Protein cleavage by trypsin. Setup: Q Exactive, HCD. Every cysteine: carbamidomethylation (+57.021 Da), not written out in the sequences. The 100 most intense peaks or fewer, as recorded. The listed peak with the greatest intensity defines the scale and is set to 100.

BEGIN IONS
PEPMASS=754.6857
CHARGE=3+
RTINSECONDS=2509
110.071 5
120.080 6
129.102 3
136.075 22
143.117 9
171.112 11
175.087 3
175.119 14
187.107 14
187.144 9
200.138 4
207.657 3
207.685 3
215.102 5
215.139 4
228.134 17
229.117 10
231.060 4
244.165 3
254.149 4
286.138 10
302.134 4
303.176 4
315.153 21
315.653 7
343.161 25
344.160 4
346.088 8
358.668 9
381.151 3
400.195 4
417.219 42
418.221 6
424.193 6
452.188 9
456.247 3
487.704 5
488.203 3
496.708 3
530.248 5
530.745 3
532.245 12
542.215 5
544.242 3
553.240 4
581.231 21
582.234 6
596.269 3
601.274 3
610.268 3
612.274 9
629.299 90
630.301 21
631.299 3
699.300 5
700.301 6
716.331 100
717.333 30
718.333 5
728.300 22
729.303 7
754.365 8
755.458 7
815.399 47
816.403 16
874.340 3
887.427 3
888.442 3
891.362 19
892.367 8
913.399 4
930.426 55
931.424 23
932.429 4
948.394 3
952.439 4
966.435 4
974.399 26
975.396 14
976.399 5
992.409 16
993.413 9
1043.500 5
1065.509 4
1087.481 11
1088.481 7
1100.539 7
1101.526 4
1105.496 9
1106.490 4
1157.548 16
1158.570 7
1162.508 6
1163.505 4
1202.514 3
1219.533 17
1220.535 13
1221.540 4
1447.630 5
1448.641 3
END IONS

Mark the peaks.
  175.119 y1 +R
  303.176 y2 +Q
  417.219 y3 +N
  532.245 y4 +D
  629.299 y5 +P
  315.153 y5++
  716.331 y6 +S
  358.668 y6++
  815.399 y7 +V
  930.426 y8 +D
  1043.500 y9 +L
  1100.539 y10 +G
  1157.548 y11 +G
  452.188 b4
  581.231 b5 +E
  728.300 b6 +F
  891.362 b7 +Y
  992.409 b8 +T
  496.708 b8++
  1105.496 b9 +L
  1162.508 b10 +G
  1219.533 b11 +G
  610.268 b11++
  1447.630 b13 +LD
  400.195 y3-NH3
  612.274 y5-NH3
  699.300 y6-NH3
  913.399 y8-NH3
  874.340 b7-NH3
  974.399 b8-H2O
  487.704 b8-H2O++
  1087.481 b9-H2O
  544.242 b9-H2O++
  1202.514 b11-NH3
  601.274 b11-H2O++
  424.193 a4
  700.301 a6
  143.117 LG-CO internal
  171.112 LG internal
  187.107 VS internal
  187.144 TL-CO internal
  215.102 DV internal
  215.139 TL internal
  228.134 LGG internal
  229.117 LD internal
  286.138 GLD internal
  302.134 DVS internal
  343.161 GGLD internal
  381.151 ENH internal
  110.071 imm(H)
  120.080 imm(F)
  136.075 imm(Y)
  315.653 y5++ M+1
  344.160 GGLD internal M+1
  418.221 y3 M+1
  488.203 b8-H2O++ M+1
  582.234 b5 M+1
  630.301 y5 M+1
  631.299 y5 M+2
  717.333 y6 M+1
  718.333 y6 M+2
  729.303 b6 M+1
  816.403 y7 M+1
  892.367 b7 M+1
  931.424 y8 M+1
  932.429 y8 M+2
  975.396 b8-H2O M+1
  976.399 b8-H2O M+2
  993.413 b8 M+1
  1088.481 b9-H2O M+1
  1106.490 b9 M+1
  1163.505 b10 M+1
  1220.535 b11 M+1
  1221.540 b11 M+2
  1448.641 b13 M+1

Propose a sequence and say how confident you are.
AENHEFYTLGGLDVSPDNQR, 0.99